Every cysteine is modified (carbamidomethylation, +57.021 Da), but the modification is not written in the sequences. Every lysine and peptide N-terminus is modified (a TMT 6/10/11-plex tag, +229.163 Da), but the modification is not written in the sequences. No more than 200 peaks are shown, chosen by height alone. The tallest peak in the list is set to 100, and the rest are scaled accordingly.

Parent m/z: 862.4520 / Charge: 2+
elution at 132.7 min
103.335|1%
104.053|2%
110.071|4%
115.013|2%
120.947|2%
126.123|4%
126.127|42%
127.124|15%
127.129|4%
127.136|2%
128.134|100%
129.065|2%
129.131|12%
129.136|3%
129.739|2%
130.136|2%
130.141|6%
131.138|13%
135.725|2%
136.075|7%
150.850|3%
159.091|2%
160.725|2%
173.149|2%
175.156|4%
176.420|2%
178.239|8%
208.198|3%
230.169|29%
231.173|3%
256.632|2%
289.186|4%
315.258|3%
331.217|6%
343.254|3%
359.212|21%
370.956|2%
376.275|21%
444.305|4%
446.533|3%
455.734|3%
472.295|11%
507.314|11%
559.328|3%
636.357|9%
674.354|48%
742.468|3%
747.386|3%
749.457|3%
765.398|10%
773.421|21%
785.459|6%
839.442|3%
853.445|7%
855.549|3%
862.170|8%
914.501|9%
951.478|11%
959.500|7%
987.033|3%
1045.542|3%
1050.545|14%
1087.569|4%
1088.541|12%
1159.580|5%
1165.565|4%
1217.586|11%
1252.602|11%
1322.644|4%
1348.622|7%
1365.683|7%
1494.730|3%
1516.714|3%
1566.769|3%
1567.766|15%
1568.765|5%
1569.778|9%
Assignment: ELDSFPP[Oxidation]GEMK
Certainty: 90%
Next best: ELDSFP[Oxidation]PGEMK (5%)
Modified residues: oxidation on P7 | Theoretical neutral mass: 1722.8904 Da | Precursor error: -0.6 ppm | Matched intensity: 67% | Cleavages seen: 6 of 10 | From protein: Uncharacterized protein (A0ABI7WXD2) | Protein positions: 32-42 | Protein's organism: Felis catus | Measured neutral mass: 1722.889 Da
Fragment assignments (top candidate): reporter ion = 128.134 | b4 = 674.354 | reporter ion = 126.127 | cleaved tag = 230.169 | b1 = 359.212 | y1 = 376.275 | reporter ion = 127.124 | y7 = 1050.545 | reporter ion = 131.138 | b8 = 1088.541 | reporter ion = 129.131 | b9 = 1217.586 | y2 = 507.314 | b2 = 472.295 | y9 = 1252.602 | y3 = 636.357 | y10 = 1365.683 | b10 = 1348.622 | p-H2O²⁺ = 853.445 | a1 = 331.217 | reporter ion = 130.141 | a2 = 444.305 | reporter ion = 127.129 | reporter ion = 126.123 | reporter ion = 129.136 | a3 = 559.328 | cleaved tag 13C = 231.173 | reporter ion = 127.136 | reporter ion = 130.136 | Imm-M = 104.053

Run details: Derived from Felis catus. The sample: material: kidney medulla. Protein cleavage by trypsin. Note that the instrument was Orbitrap Fusion Lumos.